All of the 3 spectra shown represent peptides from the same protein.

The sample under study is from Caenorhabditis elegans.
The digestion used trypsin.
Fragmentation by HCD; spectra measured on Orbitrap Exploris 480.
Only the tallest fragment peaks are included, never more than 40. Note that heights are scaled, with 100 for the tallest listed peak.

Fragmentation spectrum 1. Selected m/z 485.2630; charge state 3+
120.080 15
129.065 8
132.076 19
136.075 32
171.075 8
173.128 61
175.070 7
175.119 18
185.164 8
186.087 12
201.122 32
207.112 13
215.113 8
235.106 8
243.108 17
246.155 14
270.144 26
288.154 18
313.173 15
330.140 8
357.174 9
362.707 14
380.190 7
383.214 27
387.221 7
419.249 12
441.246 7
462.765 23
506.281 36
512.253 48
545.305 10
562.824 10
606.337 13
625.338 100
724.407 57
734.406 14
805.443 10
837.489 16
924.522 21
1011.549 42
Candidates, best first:
#1 GGQSLSSLVLEHAR: confident
What each peak is:
120.080 15 n/a
129.065 8 n/a
132.076 19 n/a
136.075 32 n/a
171.075 8 n/a
173.128 61 int. SL-CO
175.070 7 int. SS
175.119 18 y1
185.164 8 n/a
186.087 12 int. GQ
201.122 32 int. SL
207.112 13 n/a
215.113 8 a3
235.106 8 n/a
243.108 17 b3
246.155 14 y2
270.144 26 int. SLS-H2O
288.154 18 int. SLS
313.173 15 y5 2+
330.140 8 b4
357.174 9 n/a
362.707 14 y6 2+
380.190 7 int. LEH
383.214 27 y3
387.221 7 int. SSLV
419.249 12 y7 2+
441.246 7 n/a
462.765 23 y8 2+
506.281 36 y9 2+
512.253 48 y4
545.305 10 n/a
562.824 10 y10 2+
606.337 13 y11 2+
625.338 100 y5
724.407 57 y6
734.406 14 n/a
805.443 10 n/a
837.489 16 y7
924.522 21 y8
1011.549 42 y9

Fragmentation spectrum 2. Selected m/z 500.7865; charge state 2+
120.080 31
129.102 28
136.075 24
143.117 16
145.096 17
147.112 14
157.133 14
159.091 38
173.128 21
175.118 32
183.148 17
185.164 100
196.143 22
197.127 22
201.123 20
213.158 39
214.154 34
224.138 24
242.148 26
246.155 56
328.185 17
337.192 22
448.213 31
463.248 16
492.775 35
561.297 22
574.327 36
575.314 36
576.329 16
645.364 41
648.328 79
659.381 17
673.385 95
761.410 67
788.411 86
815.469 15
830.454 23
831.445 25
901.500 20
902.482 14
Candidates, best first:
#1 VLDPLSSAAK: confident
What each peak is:
120.080 31 n/a
129.102 28 y1-H2O
136.075 24 n/a
143.117 16 n/a
145.096 17 n/a
147.112 14 y1
157.133 14 n/a
159.091 38 n/a
173.128 21 n/a
175.118 32 n/a
183.148 17 n/a
185.164 100 a2
196.143 22 n/a
197.127 22 n/a
201.123 20 y2-NH3
213.158 39 b2
214.154 34 n/a
224.138 24 n/a
242.148 26 n/a
246.155 56 n/a
328.185 17 b3
337.192 22 y7 2+
448.213 31 n/a
463.248 16 y5
492.775 35 n/a
561.297 22 n/a
574.327 36 n/a
575.314 36 n/a
576.329 16 y6
645.364 41 n/a
648.328 79 n/a
659.381 17 n/a
673.385 95 y7
761.410 67 n/a
788.411 86 y8
815.469 15 n/a
830.454 23 n/a
831.445 25 n/a
901.500 20 y9
902.482 14 n/a

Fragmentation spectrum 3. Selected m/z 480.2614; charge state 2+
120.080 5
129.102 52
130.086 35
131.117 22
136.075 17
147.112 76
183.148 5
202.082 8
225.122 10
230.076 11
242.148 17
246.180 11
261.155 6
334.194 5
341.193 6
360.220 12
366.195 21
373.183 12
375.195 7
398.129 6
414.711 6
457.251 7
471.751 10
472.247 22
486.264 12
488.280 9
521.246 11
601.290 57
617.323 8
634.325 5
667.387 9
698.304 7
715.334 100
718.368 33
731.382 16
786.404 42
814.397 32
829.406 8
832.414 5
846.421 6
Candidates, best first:
#1 LQTELNNK: confident
What each peak is:
120.080 5 n/a
129.102 52 y1-H2O
130.086 35 y1-NH3
131.117 22 n/a
136.075 17 n/a
147.112 76 y1
183.148 5 n/a
202.082 8 n/a
225.122 10 b2-NH3
230.076 11 n/a
242.148 17 b2
246.180 11 n/a
261.155 6 y2
334.194 5 n/a
341.193 6 n/a
360.220 12 n/a
366.195 21 n/a
373.183 12 n/a
375.195 7 y3
398.129 6 n/a
414.711 6 y7-H2O 2+
457.251 7 n/a
471.751 10 n/a
472.247 22 n/a
486.264 12 n/a
488.280 9 y4
521.246 11 n/a
601.290 57 n/a
617.323 8 y5
634.325 5 n/a
667.387 9 n/a
698.304 7 n/a
715.334 100 n/a
718.368 33 y6
731.382 16 n/a
786.404 42 n/a
814.397 32 n/a
829.406 8 y7-NH3
832.414 5 n/a
846.421 6 y7

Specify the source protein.
TPR_MLP1_2 domain-containing protein (npp-21, Q5WRT9).